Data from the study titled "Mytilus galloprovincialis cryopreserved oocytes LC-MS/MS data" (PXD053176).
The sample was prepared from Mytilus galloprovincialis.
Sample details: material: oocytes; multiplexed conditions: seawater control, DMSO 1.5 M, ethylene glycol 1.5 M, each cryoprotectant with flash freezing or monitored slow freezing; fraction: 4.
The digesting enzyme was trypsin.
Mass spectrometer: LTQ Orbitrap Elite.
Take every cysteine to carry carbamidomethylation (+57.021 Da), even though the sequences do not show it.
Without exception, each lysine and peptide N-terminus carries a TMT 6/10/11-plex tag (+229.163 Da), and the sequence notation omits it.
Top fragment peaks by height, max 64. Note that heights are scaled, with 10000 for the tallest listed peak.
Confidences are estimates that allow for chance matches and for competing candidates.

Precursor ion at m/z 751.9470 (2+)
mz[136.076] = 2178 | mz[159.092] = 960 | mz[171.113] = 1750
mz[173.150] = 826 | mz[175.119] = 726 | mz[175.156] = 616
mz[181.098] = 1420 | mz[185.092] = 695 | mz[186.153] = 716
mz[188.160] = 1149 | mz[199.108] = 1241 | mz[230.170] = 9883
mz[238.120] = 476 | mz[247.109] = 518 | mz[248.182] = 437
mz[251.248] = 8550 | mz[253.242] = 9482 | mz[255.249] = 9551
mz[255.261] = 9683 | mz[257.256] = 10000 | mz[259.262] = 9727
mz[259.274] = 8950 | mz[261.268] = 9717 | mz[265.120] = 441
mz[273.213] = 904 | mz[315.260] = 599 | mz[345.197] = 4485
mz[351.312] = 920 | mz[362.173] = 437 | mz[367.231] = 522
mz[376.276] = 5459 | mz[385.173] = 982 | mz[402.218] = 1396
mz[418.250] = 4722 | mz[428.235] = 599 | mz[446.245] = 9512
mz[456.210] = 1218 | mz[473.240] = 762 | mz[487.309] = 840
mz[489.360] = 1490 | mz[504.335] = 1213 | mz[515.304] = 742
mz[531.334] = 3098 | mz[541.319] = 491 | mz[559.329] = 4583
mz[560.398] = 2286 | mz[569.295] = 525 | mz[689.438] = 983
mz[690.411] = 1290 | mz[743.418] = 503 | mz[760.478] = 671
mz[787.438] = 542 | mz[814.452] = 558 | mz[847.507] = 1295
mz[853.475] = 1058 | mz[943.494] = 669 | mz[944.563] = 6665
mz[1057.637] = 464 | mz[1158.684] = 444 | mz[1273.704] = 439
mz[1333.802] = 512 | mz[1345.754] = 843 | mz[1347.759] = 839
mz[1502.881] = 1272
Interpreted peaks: 376.28 -> y1; 489.36 -> y2; 560.40 -> y3; 689.44 -> y4; 760.48 -> y5; 847.51 -> y6; 944.56 -> y7; 1057.64 -> y8; 1158.68 -> y9; 345.20 -> b1; 446.25 -> b2; 559.33 -> b3; 743.42 -> b5; 814.45 -> b6; 943.49 -> b7; 428.24 -> b2-H2O; 541.32 -> b3-H2O; 418.25 -> a2; 531.33 -> a3; 1502.88 -> parent; 385.17 -> internal-PSAE; 456.21 -> internal-PSAEA; 569.30 -> internal-PSAEAL; 230.17 -> tag ion
Top hit: DTIPSAEALK (0.99)
Mods: only the fixed ones | Molecular formula: C61[13C]8H117N13[15N]2O21 | Precursor mass error: +2.5 ppm | Bonds covered: 9 of 9 | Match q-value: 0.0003 | Protein's organism: Mytilus galloprovincialis | Order taken from the database: none